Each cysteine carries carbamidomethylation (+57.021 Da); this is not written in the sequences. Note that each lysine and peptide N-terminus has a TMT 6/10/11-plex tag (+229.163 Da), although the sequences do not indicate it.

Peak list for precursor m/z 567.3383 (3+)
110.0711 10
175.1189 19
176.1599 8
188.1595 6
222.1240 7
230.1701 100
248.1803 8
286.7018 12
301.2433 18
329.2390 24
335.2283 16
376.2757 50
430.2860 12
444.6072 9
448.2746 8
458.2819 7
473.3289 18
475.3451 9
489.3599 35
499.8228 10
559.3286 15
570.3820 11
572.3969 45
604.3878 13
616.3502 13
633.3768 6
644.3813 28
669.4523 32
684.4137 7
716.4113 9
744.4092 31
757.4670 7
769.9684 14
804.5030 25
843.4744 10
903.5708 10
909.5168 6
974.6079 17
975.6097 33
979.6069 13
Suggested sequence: DLTGQVSTPPVK (99%)
PTMs: only the fixed ones
Molecular formula: C70[13C]8H132N16[15N]2O23
Calculated mass: 1698.9922 Da
Cleavages seen: 9 of 11
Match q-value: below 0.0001
Taxon: Rattus norvegicus
Residues whose order the peaks leave open: D1-L2, S7-T8
Fragment annotation: 230.1701 (tag ion), 376.2757 (y1), 572.3969 (y3), 669.4523 (y4), 744.4092 (b5), 335.2283 (y4 2+), 559.3286 (b3), 616.3502 (b4), 286.7018 (y3 2+), 430.2860 (a2), 843.4744 (b6), 716.4113 (a5), 475.3451 (y2), 458.2819 (b2)

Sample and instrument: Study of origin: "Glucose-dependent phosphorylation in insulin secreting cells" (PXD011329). The origin of the sample is Rattus norvegicus. The sample: strain: INS-1E; material: cell lysate; medium: Krebs-Ringer bicarbonate HEPES buffer; multiplexed conditions: high glucose 16.7 mM and low glucose 2.5 mM at 5, 30 and 60 min. The digestion used trypsin. These spectra were measured on LTQ Orbitrap Elite.